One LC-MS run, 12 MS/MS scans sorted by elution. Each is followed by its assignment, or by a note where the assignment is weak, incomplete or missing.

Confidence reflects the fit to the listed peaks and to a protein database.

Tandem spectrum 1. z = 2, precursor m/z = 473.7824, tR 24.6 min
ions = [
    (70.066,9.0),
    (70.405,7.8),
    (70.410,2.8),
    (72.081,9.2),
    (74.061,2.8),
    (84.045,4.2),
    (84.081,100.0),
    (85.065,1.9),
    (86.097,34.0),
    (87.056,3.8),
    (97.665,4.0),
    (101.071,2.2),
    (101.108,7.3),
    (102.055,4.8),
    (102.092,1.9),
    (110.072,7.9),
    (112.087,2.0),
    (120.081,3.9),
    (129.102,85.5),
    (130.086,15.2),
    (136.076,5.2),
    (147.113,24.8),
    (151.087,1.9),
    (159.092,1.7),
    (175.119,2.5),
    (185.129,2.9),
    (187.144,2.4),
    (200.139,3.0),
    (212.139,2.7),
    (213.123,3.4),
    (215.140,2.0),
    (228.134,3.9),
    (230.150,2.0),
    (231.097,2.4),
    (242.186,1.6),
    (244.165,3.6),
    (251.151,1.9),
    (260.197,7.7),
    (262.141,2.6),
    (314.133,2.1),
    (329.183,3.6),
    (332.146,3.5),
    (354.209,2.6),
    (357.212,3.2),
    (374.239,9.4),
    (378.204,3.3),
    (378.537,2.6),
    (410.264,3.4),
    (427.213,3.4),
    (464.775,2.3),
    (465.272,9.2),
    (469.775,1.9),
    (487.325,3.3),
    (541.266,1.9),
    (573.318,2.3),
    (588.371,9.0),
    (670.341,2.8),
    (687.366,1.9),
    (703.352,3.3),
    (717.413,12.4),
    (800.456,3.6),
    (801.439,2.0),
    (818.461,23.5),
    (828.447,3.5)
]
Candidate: KTETINLK - 99%
PTMs: none
Precursor mass error: +0.8 ppm
Cleavage: one end was not made by the enzyme
What each peak is:
y1	147.113
y2	260.197
y3	374.239
y4	487.325
y4^2	244.165
y5	588.371
y6	717.413
y7	818.461
b2	230.150
b5	573.318
b6	687.366
b7	800.456
y1-H2O	129.102
y1-NH3	130.086
y2-H2O	242.186
y3-NH3	357.212
y7-NH3	801.439
b2-H2O	212.139
b2-NH3	213.123
b6-NH3	670.341
a1	101.108
precursor-H2O^2	464.775
precursor-NH3^2	465.272
internal-TET-H2O	314.133
internal-TIN	329.183
internal-TET	332.146
imm. T	74.061
imm. E-H2O	84.045
imm. K-NH3	84.081
imm. L/I	86.097
imm. N	87.056
imm. E	102.055

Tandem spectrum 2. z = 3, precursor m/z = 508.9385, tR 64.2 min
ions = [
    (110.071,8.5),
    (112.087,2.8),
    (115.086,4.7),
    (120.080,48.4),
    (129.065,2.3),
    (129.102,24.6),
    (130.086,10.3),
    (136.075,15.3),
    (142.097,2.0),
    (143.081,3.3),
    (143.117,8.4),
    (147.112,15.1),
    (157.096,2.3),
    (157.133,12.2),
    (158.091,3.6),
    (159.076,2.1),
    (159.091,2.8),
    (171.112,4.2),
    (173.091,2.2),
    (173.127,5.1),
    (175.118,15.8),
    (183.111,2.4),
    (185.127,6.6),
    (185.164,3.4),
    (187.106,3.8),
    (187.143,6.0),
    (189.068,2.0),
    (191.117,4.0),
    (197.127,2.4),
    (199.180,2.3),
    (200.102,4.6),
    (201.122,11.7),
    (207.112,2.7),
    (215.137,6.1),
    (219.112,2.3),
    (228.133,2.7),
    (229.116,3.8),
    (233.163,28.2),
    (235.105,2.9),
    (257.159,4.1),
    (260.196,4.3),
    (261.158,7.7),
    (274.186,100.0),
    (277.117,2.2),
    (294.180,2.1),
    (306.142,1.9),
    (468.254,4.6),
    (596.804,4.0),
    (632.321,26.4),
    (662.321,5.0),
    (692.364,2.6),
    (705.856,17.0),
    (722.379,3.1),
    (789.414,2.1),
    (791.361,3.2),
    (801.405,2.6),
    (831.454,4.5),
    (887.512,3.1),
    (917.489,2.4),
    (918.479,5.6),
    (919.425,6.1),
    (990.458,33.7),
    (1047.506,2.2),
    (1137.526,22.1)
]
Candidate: IFAQEGRGLYDVR as its M+1 isotope - 99%
PTMs: none
What each peak is:
y1	175.118
y2	274.186
y6	722.379
y8^2	468.254
y10^2	596.804
y11^2	632.321
y12^2	705.856
b2	261.158
y1-NH3	158.091
y2-NH3	257.159
y8-H2O	917.489
y8-NH3	918.479
a2	233.163
internal-GL-CO	143.117
internal-GL	171.112
internal-FA-CO	191.117
internal-AQ	200.102
internal-FA	219.112
imm. R-NH3	112.087
imm. F	120.080
imm. Y	136.075

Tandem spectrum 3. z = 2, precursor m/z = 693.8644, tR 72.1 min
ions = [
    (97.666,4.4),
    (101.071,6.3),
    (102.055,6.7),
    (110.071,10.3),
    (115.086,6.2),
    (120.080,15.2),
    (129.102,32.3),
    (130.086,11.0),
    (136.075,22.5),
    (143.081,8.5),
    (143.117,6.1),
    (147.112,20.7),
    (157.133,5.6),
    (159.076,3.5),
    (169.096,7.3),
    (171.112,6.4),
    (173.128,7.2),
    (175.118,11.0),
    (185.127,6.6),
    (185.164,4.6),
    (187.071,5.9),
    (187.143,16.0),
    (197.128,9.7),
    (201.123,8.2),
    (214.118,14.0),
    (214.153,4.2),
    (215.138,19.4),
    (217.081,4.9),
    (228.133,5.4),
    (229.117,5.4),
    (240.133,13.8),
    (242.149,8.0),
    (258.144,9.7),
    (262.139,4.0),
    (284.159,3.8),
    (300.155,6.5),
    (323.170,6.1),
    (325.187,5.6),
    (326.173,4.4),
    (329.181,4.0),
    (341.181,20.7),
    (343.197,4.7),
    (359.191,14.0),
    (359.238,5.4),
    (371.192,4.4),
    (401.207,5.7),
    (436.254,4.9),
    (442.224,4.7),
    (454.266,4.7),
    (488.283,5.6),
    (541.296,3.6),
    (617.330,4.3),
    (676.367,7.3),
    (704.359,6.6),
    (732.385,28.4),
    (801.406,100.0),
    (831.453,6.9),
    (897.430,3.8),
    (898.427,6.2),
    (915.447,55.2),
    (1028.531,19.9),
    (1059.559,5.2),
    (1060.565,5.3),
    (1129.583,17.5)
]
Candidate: no confident match

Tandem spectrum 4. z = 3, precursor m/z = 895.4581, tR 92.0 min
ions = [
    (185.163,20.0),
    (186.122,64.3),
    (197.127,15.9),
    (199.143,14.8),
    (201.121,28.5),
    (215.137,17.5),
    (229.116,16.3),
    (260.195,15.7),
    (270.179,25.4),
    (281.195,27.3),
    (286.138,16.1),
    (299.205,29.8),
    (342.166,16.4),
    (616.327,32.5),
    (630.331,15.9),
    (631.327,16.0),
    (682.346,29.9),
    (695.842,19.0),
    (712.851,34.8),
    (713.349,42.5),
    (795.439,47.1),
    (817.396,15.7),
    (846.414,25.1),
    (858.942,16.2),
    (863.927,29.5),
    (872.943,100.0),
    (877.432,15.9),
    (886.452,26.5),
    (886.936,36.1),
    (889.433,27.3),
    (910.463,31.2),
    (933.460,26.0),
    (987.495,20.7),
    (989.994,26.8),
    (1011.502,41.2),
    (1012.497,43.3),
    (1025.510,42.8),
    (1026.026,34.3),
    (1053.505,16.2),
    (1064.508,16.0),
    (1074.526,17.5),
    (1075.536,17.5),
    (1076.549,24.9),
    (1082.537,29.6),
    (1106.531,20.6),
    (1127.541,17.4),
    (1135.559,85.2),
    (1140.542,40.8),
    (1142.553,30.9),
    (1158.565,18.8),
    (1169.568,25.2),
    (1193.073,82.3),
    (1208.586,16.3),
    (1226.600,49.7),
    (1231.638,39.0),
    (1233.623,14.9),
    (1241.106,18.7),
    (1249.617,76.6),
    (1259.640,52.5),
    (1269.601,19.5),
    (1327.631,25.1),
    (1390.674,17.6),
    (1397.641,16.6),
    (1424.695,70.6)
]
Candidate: GKLDGYAMRAPVPTGSATDLTFTASR as its M+1 isotope - 99%
PTMs: none
What each peak is:
y6	682.346
y7	795.439
y8	910.463
y9	1011.502
y10	1082.537
y11	1169.568
y12	1226.600
y13	1327.631
y14	1424.695
y14^2	712.851
y17^2	846.414
y19^2	989.994
y20^2	1025.510
y22^2	1135.559
y23^2	1193.073
y24^2	1249.617
b2	186.122
b3	299.205
b12	1259.640
b12^2	630.331
y10-H2O	1064.508
y12-H2O	1208.586
y24-NH3^2	1241.106
b3-H2O	281.195
b11-H2O	1142.553
precursor-NH3^3	889.433
internal-PV	197.127
internal-LD-CO	201.121
internal-LT	215.137
internal-LD	229.116
internal-LDG	286.138
y14^2 iso1	713.349
y9 iso1	1012.497

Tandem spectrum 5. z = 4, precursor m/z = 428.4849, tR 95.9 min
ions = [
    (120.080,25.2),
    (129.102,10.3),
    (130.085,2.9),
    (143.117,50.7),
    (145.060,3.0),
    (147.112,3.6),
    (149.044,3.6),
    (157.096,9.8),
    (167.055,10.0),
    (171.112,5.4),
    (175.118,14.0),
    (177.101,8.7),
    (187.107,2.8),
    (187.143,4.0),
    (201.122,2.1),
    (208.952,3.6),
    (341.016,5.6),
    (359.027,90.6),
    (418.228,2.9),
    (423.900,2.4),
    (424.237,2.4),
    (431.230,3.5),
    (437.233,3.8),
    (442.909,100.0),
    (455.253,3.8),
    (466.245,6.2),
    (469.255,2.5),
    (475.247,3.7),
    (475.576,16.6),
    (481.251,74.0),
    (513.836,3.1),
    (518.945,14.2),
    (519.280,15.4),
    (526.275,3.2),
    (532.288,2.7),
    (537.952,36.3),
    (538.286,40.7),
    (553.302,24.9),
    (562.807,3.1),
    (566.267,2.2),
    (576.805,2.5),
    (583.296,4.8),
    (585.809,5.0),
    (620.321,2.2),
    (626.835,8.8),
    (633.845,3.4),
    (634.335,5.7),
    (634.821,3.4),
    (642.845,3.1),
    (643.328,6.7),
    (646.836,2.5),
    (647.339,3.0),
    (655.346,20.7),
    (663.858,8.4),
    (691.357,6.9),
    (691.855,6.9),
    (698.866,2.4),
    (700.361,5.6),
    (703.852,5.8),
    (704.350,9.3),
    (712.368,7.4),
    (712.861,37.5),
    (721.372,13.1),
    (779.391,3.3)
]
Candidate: VGIN(+0.98)GFGRIGRNFFR - 99%
PTMs: deamidation on N4
Precursor mass error: -0.5 ppm
What each peak is:
y1	175.118
y3	469.255
y4	583.296
y7^2	455.253
y10^3	423.900
y11^2	663.858
y11^3	442.909
y12^2	721.372
y12^3	481.251
y13^3	518.945
y14^3	537.952
b2	157.096
y4-NH3	566.267
y6-NH3	779.391
y9-NH3^2	553.302
y10-NH3^2	626.835
y11-NH3^2	655.346
y12-NH3^2	712.861
a2	129.102
internal-GI-CO	143.117
internal-GI	171.112
imm. F	120.080
y10^3 iso1	424.237
y13^3 iso1	519.280
y14^3 iso1	538.286

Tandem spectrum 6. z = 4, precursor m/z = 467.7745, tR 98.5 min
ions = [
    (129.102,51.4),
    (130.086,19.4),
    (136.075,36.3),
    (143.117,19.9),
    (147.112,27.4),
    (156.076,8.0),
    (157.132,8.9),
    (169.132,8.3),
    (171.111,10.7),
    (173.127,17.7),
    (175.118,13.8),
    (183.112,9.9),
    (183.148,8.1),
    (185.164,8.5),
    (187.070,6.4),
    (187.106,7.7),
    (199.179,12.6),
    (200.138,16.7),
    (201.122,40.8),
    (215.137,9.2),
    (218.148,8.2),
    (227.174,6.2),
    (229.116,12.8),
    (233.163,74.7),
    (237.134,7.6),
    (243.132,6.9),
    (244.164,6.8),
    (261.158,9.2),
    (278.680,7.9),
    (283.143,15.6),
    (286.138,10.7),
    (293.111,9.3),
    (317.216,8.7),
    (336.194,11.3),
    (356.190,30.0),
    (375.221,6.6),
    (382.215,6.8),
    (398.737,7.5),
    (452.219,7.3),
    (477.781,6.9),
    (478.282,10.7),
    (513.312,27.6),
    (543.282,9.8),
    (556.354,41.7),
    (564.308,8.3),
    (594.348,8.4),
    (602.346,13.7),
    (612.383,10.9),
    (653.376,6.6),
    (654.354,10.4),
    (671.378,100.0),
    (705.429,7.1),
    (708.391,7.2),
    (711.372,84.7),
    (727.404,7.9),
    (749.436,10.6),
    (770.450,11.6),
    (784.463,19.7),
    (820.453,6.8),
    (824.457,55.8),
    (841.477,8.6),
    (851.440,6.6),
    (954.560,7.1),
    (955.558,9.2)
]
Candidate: ALGVEVSKALNPAEQVIK as its M+2 isotope - 40%
What each peak is:
y1	147.112
y4^2	244.164
y16^2	841.477
b8	784.463
y1-H2O	129.102
y1-NH3	130.086
a2	157.132

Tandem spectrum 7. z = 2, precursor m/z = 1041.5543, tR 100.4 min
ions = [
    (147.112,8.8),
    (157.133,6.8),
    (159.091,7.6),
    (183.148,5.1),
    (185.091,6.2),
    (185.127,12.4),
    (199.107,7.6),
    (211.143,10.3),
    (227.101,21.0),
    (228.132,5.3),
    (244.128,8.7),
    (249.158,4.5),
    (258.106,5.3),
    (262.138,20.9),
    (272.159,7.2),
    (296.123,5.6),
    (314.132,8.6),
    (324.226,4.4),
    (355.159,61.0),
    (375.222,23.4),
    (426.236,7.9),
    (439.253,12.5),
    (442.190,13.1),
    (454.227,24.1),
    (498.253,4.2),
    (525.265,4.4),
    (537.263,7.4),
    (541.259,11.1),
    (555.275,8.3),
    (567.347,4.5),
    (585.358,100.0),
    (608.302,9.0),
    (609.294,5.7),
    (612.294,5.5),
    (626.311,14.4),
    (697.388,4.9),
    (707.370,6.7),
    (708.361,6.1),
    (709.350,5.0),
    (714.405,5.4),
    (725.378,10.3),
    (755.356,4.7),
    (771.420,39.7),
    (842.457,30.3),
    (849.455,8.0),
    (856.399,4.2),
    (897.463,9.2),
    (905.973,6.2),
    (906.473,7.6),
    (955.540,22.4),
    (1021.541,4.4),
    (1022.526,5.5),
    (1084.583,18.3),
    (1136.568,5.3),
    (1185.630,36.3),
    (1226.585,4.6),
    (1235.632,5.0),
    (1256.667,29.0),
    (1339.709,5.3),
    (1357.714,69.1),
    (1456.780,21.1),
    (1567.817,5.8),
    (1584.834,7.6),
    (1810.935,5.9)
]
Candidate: no peptide assigned

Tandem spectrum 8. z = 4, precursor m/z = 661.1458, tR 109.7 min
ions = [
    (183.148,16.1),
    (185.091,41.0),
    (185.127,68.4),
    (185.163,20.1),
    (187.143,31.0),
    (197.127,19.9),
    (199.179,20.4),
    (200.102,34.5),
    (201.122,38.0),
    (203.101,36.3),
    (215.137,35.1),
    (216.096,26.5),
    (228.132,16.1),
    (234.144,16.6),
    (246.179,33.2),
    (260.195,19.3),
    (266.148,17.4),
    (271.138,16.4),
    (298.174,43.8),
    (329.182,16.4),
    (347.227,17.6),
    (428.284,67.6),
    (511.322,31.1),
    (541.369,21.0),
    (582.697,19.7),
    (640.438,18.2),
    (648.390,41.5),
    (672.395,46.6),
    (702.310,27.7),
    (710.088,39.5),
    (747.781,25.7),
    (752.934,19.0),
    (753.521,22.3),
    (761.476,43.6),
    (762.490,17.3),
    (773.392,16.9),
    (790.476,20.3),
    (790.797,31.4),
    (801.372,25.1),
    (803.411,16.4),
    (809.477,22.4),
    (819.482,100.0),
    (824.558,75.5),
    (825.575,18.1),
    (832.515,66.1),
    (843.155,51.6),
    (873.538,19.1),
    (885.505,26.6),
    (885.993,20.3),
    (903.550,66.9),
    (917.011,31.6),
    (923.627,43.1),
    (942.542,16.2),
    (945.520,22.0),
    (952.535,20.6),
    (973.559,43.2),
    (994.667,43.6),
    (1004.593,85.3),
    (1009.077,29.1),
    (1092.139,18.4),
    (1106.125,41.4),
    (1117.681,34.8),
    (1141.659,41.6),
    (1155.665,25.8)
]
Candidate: IASGALLGPDQRVNLRLLEIPPAVK as its M+1 isotope - 90%
PTMs: none
What each peak is:
y2	246.179
y5	511.322
y15^2	873.538
y15^3	582.697
y18^3	672.395
y19^3	710.088
y20^3	747.781
y22^3	790.476
y23^3	819.482
y24^3	843.155
b2	185.127
b4	329.182
b19^2	1009.077
internal-ASG	216.096
internal-PPA	266.148

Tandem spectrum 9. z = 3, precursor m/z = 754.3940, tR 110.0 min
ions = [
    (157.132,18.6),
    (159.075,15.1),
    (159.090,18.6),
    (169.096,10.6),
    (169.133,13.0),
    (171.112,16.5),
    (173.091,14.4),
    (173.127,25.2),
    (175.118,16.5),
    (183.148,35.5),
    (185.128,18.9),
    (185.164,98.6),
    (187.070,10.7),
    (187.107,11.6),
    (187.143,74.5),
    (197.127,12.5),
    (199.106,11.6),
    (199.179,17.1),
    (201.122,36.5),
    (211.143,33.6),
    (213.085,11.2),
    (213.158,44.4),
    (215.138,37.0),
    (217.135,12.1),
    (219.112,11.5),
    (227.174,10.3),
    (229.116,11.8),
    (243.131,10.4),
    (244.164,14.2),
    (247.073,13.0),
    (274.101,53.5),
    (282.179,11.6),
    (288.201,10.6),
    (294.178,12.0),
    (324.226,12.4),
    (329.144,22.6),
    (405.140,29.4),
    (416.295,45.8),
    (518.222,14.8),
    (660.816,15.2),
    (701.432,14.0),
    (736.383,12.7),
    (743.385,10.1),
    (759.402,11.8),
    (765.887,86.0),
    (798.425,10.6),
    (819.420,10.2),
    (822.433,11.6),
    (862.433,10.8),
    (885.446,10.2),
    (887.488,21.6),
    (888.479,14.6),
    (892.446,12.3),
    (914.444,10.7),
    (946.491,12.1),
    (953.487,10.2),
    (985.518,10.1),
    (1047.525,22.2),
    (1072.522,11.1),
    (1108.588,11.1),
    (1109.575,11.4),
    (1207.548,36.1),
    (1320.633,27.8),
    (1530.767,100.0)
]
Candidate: VLAADM(+15.99)IPIIC(+57.02)C(+57.02)GEGLDIRK as its M+1 isotope - 90%
PTMs: oxidation on M6, carbamidomethylation on C11 and carbamidomethylation on C12
What each peak is:
y3	416.295
y6	701.432
y8	887.488
y9	1047.525
y10	1207.548
y11	1320.633
y11^2	660.816
y13	1530.767
y13^2	765.887
y14^2	822.433
b2	213.158
y19-NH3^2	1072.522
a2	185.164
internal-IPI	324.226
internal-AADM(+15.99)	405.140

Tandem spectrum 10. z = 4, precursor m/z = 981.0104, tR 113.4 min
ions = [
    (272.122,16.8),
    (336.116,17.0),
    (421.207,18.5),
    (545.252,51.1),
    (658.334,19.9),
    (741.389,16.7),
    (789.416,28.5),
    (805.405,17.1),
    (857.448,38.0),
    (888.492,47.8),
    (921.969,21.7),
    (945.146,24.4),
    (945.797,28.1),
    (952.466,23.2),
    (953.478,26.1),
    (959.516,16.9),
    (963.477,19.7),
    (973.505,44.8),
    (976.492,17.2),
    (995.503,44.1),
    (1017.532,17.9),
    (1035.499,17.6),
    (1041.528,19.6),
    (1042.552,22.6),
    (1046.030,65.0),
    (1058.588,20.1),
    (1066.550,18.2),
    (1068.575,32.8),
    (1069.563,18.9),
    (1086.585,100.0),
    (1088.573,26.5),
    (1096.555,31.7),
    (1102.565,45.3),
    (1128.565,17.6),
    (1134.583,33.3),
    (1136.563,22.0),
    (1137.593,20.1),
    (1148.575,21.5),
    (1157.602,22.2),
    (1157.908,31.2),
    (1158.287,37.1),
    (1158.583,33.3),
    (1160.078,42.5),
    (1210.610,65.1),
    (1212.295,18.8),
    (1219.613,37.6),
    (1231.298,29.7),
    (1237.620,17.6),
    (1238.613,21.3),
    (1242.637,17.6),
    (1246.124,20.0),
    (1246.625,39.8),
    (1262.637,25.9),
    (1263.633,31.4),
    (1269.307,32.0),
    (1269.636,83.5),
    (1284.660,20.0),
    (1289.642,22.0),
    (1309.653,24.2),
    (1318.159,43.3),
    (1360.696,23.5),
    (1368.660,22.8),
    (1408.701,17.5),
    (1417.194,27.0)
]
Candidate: LDGYALRVPTPTGSATDLTFEAPRETSVEEINEIVK as its M+2 isotope - 90%
PTMs: none
What each peak is:
y8	973.505
y15^2	857.448
y16^2	921.969
y17^2	995.503
y18^2	1046.030
y19^2	1102.565
y20^2	1160.078
y21^2	1210.610
y22^2	1246.124
y23^2	1289.642
y24^2	1318.159
y25^2	1368.660
y26^2	1417.194
y26^3	945.146
y32^3	1157.602
y35^3	1269.307
b7	789.416
b8	888.492
b10	1086.585
y11-H2O	1242.637
y22-NH3^2	1237.620
y24-NH3^2	1309.653
y26-NH3^2	1408.701
b10-H2O	1068.575
b10-NH3	1069.563
b15-H2O^2	741.389
a10	1058.588
internal-DGY	336.116
y22^2 iso1	1246.625
y35^3 iso1	1269.636

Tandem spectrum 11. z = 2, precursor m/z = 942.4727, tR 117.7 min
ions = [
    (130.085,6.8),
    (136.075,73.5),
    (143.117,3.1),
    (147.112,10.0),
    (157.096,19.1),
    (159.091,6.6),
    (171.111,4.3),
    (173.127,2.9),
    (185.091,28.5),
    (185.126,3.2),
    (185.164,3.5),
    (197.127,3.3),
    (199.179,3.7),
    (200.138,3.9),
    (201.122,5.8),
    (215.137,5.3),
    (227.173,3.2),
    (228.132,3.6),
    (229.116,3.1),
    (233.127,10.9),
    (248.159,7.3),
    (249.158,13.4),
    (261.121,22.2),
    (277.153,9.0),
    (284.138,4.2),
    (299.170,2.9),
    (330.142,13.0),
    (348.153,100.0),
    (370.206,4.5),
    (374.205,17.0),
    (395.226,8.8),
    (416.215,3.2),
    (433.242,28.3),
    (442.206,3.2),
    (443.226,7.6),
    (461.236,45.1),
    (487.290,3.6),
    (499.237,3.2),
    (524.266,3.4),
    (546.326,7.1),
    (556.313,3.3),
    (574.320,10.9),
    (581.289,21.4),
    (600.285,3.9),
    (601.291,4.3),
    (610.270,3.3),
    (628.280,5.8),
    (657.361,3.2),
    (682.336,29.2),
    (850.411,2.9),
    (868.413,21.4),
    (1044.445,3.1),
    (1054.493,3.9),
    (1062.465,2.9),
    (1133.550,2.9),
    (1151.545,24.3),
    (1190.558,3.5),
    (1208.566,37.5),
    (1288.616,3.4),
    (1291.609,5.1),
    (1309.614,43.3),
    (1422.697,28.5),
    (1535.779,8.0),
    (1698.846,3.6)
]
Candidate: SPYIITGPWWTGEFTK as its M+1 isotope - 99%
PTMs: none
What each peak is:
y1	147.112
y2	248.159
y3	395.226
y4	524.266
y5	581.289
y6	682.336
y7	868.413
y8	1054.493
y9	1151.545
y10	1208.566
y11	1309.614
y12	1422.697
y13	1535.779
y14	1698.846
b2	185.091
b3	348.153
b4	461.236
b5	574.320
y1-NH3	130.085
y7-H2O	850.411
y10-H2O	1190.558
y11-H2O	1291.609
b3-H2O	330.142
b4-H2O	443.226
b5-H2O	556.313
b6-H2O	657.361
a2	157.096
a4	433.242
a5	546.326
internal-IT-H2O	197.127
internal-II-CO	199.179
internal-IT	215.137
internal-II	227.173
internal-PY-CO	233.127
internal-YI-CO	249.158
internal-PY	261.121
internal-YI	277.153
internal-PW	284.138
internal-PYI	374.205
internal-TGPW	442.206
internal-PYII	487.290
internal-PWWTG	628.280
imm. Y	136.075
imm. W	159.091

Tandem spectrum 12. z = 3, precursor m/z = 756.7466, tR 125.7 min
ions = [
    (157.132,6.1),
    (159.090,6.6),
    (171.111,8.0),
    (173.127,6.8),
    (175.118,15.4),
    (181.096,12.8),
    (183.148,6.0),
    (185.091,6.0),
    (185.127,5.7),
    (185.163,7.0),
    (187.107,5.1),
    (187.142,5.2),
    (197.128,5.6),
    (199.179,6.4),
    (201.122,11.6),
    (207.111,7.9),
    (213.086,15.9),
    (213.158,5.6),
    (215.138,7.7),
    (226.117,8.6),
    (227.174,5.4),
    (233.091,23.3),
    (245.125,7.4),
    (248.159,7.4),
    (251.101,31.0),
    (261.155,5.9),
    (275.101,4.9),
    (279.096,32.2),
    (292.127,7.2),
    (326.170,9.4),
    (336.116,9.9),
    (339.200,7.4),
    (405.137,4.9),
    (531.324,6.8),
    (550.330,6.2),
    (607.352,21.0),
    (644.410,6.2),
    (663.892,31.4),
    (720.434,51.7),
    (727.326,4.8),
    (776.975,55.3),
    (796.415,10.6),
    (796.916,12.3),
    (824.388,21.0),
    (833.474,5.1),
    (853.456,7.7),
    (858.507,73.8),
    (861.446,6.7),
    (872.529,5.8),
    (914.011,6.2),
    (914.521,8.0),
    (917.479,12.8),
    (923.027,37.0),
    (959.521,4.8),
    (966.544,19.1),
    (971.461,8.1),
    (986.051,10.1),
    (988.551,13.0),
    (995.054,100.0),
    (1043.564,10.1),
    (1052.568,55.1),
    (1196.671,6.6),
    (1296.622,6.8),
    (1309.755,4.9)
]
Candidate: YDGSEYLLLNARDILAVVSR as its M+1 isotope - 90%
PTMs: none
What each peak is:
y1	175.118
y5	531.324
y6	644.410
y10^2	550.330
y11^2	607.352
y12^2	663.892
y13^2	720.434
y14^2	776.975
y15^2	858.507
y16^2	923.027
y17^2	966.544
y18^2	995.054
y19^2	1052.568
b2	279.096
b3	336.116
y2-NH3	245.125
y11-NH3	1196.671
y12-NH3	1309.755
y16-NH3^2	914.521
y18-H2O^2	986.051
y19-H2O^2	1043.564
b4-H2O	405.137
a2	251.101
internal-LA-CO	157.132
internal-AV	171.111
internal-LA	185.127
internal-VS	187.107
internal-LL-CO	199.179
internal-LL	227.174

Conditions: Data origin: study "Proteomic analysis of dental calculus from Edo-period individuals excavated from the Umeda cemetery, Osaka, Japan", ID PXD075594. Sample conditions: organism: Homo sapiens; material: dental calculus (archaeological). The sample was digested using trypsin. The peptide ions were fragmented by HCD; the mass spectrometer was Q Exactive Plus.